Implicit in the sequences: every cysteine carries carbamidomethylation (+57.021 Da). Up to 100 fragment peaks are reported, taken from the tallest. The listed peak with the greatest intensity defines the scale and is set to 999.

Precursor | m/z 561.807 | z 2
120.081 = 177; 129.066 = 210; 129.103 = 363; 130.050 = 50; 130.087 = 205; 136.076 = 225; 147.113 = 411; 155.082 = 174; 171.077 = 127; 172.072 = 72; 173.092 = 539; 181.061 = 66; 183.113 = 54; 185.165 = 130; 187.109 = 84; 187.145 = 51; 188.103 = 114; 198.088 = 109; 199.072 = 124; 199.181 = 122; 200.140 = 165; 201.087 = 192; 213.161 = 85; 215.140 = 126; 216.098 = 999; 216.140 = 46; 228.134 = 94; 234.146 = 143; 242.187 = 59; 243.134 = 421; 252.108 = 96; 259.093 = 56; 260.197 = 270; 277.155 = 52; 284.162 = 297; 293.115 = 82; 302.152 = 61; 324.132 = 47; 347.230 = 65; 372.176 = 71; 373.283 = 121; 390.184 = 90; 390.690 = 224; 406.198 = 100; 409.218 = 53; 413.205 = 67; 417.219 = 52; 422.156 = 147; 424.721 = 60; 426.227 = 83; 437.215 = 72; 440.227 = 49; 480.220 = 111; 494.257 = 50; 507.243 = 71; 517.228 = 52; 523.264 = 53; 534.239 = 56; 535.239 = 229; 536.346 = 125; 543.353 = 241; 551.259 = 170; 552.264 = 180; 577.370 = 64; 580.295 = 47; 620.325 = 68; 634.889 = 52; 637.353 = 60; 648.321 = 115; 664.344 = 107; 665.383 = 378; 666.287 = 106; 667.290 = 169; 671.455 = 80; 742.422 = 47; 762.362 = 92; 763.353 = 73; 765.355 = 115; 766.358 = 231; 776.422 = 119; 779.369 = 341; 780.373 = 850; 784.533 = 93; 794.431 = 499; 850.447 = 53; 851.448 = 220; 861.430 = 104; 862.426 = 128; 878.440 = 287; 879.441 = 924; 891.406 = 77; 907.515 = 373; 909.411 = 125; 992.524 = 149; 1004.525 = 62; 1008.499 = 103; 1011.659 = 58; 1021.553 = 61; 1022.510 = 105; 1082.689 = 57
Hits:
  TNIEEYLIK [almost certain]
Calculated mass: 1121.5968 Da
Bond coverage: 8 of 8
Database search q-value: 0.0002
Residues the ladder does not order: none
Matched peaks: 129.103 [y1-H2O], 130.087 [y1-NH3], 136.076 [Imm-Y], 147.113 [y1], 188.103 [a2], 198.088 [b2-H2O], 199.072 [b2-NH3], 216.098 [b2], 242.187 [y2-H2O], 260.197 [y2], 372.176 [int IEE], 373.283 [y3], 406.198 [int EYL], 422.156 [int EEY], 535.239 [int IEEY], 536.346 [y4], 665.383 [y5], 776.422 [y6-H2O], 794.431 [y6], 907.515 [y7], 1004.525 [y8-NH3], 1021.553 [y8]
Further peaks fit a co-eluting peptide: AEGGTDAANLLKPVLSK/3 at m/z 561.98, with 201.087 [b2], 234.146 [y2], 347.230 [y3], 543.353 [y5], 784.533 [y7], 1011.659 [y9], 1082.689 [y10]

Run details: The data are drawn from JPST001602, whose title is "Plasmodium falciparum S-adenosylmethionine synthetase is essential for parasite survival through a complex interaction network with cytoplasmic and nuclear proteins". Cleaved with trypsin. Fragmentation used: HCD.